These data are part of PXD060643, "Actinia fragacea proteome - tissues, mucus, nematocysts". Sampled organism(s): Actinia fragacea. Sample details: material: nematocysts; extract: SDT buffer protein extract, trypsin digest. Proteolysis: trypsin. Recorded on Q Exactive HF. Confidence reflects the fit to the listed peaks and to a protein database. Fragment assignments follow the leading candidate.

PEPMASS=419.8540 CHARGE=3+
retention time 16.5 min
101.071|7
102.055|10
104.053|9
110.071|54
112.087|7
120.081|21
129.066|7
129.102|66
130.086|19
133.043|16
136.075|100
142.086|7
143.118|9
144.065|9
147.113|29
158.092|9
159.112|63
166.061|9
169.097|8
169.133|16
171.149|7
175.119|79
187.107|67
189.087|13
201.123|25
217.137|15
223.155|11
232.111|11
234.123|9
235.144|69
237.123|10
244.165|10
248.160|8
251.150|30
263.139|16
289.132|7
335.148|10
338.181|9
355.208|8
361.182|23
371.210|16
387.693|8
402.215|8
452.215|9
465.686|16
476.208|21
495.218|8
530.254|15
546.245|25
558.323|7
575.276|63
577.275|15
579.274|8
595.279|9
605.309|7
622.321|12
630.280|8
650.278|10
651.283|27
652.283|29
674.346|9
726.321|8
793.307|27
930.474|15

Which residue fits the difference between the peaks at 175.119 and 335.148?
The gap equals 160.029 and corresponds to cysteine (C) with carbamidomethylation, which has a residue mass of 160.031.

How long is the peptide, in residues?
10 residues long.

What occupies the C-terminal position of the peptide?
It is arginine (R).

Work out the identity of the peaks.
{"110.071": "imm H", "112.087": "imm R-NH3", "133.043": "imm C(cam)", "158.092": "y1-NH3", "175.119": "y1", "187.107": "a2", "335.148": "y2", "338.181": "int LHS", "465.686": "y7++", "546.245": "y4", "793.307": "y6"}

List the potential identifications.
1. DVLHSC[Carbamidomethyl]PNC[Carbamidomethyl]R, probability 0.99

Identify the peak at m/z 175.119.
At m/z 175.119: y1, corresponding to the last residue (R), charge 1+.

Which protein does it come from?
Cell death-inducing p53-target protein 1 homolog (LOC116295445, A0A6P8HUX7, Actinia tenebrosa), residues 131 to 140.

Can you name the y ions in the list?
y1, y2, y4, y6 and y7.

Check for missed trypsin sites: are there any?
Count: 0.